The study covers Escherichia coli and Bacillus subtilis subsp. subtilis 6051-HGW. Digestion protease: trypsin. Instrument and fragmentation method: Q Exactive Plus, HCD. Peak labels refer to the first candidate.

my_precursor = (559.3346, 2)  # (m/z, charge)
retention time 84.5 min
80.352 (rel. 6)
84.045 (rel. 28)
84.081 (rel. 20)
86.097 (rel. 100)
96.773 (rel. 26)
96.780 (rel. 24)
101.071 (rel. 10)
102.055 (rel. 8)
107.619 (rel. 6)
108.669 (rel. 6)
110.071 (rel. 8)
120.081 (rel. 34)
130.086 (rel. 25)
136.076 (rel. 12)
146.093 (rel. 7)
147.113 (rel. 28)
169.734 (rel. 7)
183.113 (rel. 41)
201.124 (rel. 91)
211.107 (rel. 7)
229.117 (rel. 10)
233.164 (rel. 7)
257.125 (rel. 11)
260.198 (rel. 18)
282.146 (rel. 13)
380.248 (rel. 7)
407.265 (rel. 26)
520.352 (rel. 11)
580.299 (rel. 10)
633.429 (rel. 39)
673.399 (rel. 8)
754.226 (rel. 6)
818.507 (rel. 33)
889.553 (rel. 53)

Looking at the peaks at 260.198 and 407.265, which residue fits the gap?
Observed difference: 147.067. Matching residue: phenylalanine (F). Residue mass: 147.068.

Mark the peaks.
y_1: 147.113
y_2: 260.198
y_3: 407.265
y_4: 520.352
y_5: 633.429
y_7: 818.507
y_8: 889.553
b_2: 229.117
y_1-17: 130.086
b_2-18: 211.107
b_3-18: 282.146
b_6-18: 580.299
a_1: 102.055
a_2: 201.124
internal-AGQ: 257.125
imm. E-18: 84.045
imm. K-17: 84.081
imm. L/I: 86.097
imm. Q: 101.071
imm. F: 120.081

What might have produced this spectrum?
EVAGQLLFIK, probability 99%

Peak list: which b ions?
b2.